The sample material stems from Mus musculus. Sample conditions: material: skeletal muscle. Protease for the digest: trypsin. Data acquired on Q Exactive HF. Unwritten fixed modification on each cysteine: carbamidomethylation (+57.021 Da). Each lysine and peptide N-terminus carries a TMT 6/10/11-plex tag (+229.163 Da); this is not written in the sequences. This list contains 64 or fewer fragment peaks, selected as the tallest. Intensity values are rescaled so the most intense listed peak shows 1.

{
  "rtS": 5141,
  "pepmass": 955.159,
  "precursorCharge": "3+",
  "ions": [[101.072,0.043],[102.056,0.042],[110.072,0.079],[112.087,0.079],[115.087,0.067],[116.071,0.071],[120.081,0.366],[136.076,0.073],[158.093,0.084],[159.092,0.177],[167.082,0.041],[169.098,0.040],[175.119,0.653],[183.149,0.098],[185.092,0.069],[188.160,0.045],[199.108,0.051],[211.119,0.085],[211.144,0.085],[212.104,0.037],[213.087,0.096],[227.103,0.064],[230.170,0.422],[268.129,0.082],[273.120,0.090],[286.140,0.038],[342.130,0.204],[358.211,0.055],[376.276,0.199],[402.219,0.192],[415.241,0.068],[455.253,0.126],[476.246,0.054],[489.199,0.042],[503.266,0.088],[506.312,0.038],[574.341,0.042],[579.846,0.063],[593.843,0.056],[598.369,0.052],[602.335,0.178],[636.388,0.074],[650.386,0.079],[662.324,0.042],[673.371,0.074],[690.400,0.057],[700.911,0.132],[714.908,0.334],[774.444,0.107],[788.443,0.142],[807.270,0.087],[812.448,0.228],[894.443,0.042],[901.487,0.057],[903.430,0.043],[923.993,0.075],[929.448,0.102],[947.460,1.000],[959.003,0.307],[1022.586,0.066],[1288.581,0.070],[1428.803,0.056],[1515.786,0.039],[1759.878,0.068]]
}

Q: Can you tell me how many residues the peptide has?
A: Residue count: 23.

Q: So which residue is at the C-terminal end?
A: Arginine, R.

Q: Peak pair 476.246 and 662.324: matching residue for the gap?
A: Difference 186.078, in line with tryptophan (W) (residue mass 186.079).

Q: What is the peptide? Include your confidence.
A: GDTVARPLFLEFPEDPSTWSVDR
Estimated confidence: confident, 99%

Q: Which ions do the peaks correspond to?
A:
ion	m/z
imm(E)	102.056
imm(R-NH3)	112.087
imm(F)	120.081
y1-NH3	158.093
imm(W)	159.092
internal PS-H2O	167.082
y1	175.119
internal PL-CO	183.149
internal PS	185.092
internal PE-CO	199.108
internal PL	211.144
internal DP	213.087
internal PE	227.103
tag ion	230.170
internal PST-H2O	268.129
y2-NH3	273.120
internal PST	286.140
internal PED	342.130
internal PLF	358.211
b2	402.219
b6²⁺	415.241
b7-NH3²⁺	455.253
y4	476.246
internal FPED	489.199
b3	503.266
a4	574.341
b9²⁺	593.843
b4	602.335
b10²⁺	650.386
y5	662.324
b5	673.371
b11²⁺	714.908
b12²⁺	788.443
b6-NH3	812.448
b14²⁺	901.487
y8-H2O	929.448
y8	947.460
b15²⁺	959.003
b8-NH3	1022.586
y11	1288.581
b11	1428.803

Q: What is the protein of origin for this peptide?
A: Lysosomal alpha-glucosidase (Gaa, P70699), residues 720 to 742.

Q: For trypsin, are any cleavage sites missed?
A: Zero.